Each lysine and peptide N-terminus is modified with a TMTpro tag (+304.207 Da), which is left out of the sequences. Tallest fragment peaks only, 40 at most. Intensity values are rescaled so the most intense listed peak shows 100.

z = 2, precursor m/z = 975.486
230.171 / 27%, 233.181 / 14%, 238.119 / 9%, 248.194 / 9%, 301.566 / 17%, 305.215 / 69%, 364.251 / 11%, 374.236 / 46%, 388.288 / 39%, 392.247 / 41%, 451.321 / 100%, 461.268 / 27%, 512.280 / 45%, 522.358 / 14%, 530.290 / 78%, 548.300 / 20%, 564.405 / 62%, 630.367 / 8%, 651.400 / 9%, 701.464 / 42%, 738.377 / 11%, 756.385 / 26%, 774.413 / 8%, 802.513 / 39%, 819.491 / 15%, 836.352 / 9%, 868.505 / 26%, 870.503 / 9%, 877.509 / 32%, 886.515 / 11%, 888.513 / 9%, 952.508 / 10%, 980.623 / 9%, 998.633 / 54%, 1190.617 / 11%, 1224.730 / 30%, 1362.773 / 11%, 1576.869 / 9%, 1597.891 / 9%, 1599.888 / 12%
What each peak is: [(451.32, "y1"), (564.41, "y2"), (701.46, "y3"), (802.51, "y4"), (998.63, "y6"), (1224.73, "y8"), (392.25, "b1"), (980.62, "y6-H2O"), (461.27, "b2-H3PO4"), (364.25, "a1"), (305.22, "whole tag")]
Interpretation: SS(+79.97)S(+79.97)PEPVTHLK (confidence 90%); S(+79.97)SS(+79.97)PEPVTHLK (confidence 10%)
PTMs: phosphorylation on S2 and phosphorylation on S3; Formula: C67[13C]14H136N16[15N]4O30P2; Explained intensity: 47%; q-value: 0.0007; Observed mass: 1948.957 Da; Residues whose order the peaks leave open: P4-E5, P6-V7

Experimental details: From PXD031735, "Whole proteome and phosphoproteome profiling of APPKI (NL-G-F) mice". Sample from Mus musculus. Conditions of this sample: material: brain. The digesting enzyme was trypsin. Mass spectrometer Q Exactive HF, fragmentation HCD.